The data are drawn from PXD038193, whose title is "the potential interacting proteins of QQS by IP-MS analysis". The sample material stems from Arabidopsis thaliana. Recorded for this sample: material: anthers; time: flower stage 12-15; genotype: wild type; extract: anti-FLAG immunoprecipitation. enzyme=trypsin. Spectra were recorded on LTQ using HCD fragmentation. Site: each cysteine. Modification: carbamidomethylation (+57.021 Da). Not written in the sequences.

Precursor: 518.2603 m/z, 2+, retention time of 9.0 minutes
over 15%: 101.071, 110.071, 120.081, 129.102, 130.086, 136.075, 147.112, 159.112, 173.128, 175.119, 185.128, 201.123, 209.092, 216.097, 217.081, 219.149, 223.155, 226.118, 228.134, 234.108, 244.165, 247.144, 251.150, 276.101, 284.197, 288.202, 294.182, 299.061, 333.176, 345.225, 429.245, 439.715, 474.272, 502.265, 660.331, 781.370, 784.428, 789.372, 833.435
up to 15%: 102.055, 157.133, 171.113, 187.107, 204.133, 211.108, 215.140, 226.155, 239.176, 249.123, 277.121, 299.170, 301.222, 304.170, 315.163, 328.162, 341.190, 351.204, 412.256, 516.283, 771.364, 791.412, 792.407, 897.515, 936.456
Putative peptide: VFEGSSPGAGK
Est. probability: 99%
Precursor error: +2.7 ppm | Cleavages seen: 6 of 10 | Termini: one end was not made by the enzyme | Residues whose order the peaks leave open: V1-F2, G4-S5, P7-A9
Interpreted peaks: 102.055 is imm(E) | 120.081 is imm(F) | 129.102 is y1-H2O | 130.086 is y1-NH3 | 147.112 is y1 | 187.107 is y2-NH3 | 204.133 is y2 | 219.149 is a2 | 226.118 is int(PGA) | 247.144 is b2 | 315.163 is y4-NH3 | 429.245 is y5 | 516.283 is y6 | 660.331 is y8 | 771.364 is y9-H2O | 789.372 is y9